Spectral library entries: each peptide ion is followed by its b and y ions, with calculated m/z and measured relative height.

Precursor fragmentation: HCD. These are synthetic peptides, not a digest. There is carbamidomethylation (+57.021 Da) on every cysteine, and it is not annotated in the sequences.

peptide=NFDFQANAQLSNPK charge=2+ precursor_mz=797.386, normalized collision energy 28
147.113	4	y1
244.166	46	y2
262.119	100	b2
358.208	23	y3
377.146	75	b3
445.241	33	y4
524.214	18	b4
535.783	3	y10^2
558.325	26	y5
609.317	6	y11^2
652.273	9	b5
686.383	23	y6
723.310	11	b6
757.420	26	y7
837.353	2	b7
871.463	50	y8
908.390	5	b8
942.500	82	y9
1070.559	45	y10
1149.532	2	b10
1217.627	29	y11
1332.654	36	y12

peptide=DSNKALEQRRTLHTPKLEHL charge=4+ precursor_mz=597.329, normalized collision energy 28
132.102	20	y1
269.161	40	y2
368.721	40	y6^2
543.650	100	y13^3
544.317	40	y9^2
550.961	40	b14^3
648.038	60	y16^3
690.736	40	y17^3
706.719	40	b18^3
728.750	40	y18^3
736.435	40	y6
752.405	40	b19^3

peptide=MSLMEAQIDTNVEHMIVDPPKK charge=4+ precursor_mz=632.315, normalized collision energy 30
147.113	3	y1
219.080	8	b2
235.160	2	y4^2
332.164	6	b3
372.261	4	y3
463.204	5	b4
469.313	100	y4
584.340	3	y5
592.247	9	b5
663.284	7	b6
683.409	4	y6
703.877	4	y12^2
754.401	10	y13^2
791.343	10	b7
796.493	2	y7
811.914	27	y14^2
868.456	13	y15^2
927.533	4	y8
968.004	3	y17^2
1032.525	2	y18^2
1064.592	3	y9
1193.635	2	y10

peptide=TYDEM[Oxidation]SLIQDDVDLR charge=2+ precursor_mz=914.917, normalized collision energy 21
175.119	15	y1
265.118	10	b2
288.203	28	y2
380.145	11	b3
403.230	27	y3
502.298	9	y4
509.188	9	b4
617.325	15	y5
656.223	18	b5
660.827	2	y11^2
725.348	6	y12^2
732.352	36	y6
743.255	10	b6
782.862	15	y13^2
856.339	21	b7
860.411	100	y7
864.393	3	y14^2
969.423	29	b8
973.495	81	y8
1086.579	19	y9
1097.482	10	b9
1173.611	37	y10
1212.509	5	b10
1320.646	15	y11
1327.536	4	b11
1426.604	8	b12
1449.689	3	y12
1541.631	7	b13
1564.716	12	y13
1654.715	4	b14

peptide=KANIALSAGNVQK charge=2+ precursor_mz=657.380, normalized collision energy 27
147.113	25	y1
200.139	22	b2
275.171	30	y2
306.197	3	b6^2
314.182	15	b3
374.240	11	y3
427.266	43	b4
470.764	9	b10^2
488.283	6	y4
498.303	36	b5
520.298	12	b11^2
545.304	22	y5
584.328	3	b12^2
593.333	1	y12^2
611.388	41	b6
616.341	27	y6
698.420	15	b7
703.373	78	y7
769.457	11	b8
816.457	64	y8
826.478	8	b9
887.495	100	y9
940.521	24	b10
1000.579	16	y10
1039.589	33	b11
1114.621	31	y11
1167.648	19	b12
1185.659	33	y12

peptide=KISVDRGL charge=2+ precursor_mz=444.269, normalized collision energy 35
132.102	2	y1
189.123	1	y2
242.186	4	b2
345.224	11	y3
460.251	6	y4
559.320	7	y5
646.352	100	y6
759.436	42	y7

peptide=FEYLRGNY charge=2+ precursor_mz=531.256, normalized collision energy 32
182.081	8	y1
277.118	26	b2
440.182	2	b3
509.247	10	y4
622.331	28	y5
709.367	2	b5
785.394	100	y6
880.431	6	b7
914.437	29	y7

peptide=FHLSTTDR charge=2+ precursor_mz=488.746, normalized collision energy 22
175.119	9	y1
285.135	100	b2
391.194	2	y3
398.219	32	b3
415.212	60	y7^2
485.251	3	b4
492.241	6	y4
579.273	47	y5
692.357	93	y6
802.373	4	b7

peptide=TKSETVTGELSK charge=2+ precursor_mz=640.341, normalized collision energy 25
147.113	4	y1
230.150	61	b2
234.145	9	y2
317.182	8	b3
347.229	6	y3
446.225	7	b4
476.271	2	y4
533.293	8	y5
547.272	4	b5
589.817	15	y11^2
634.341	19	y6
646.341	9	b6
733.409	10	y7
747.388	3	b7
834.457	16	y8
933.452	5	b9
963.499	13	y9
1046.536	5	b10
1050.531	100	y10
1133.568	4	b11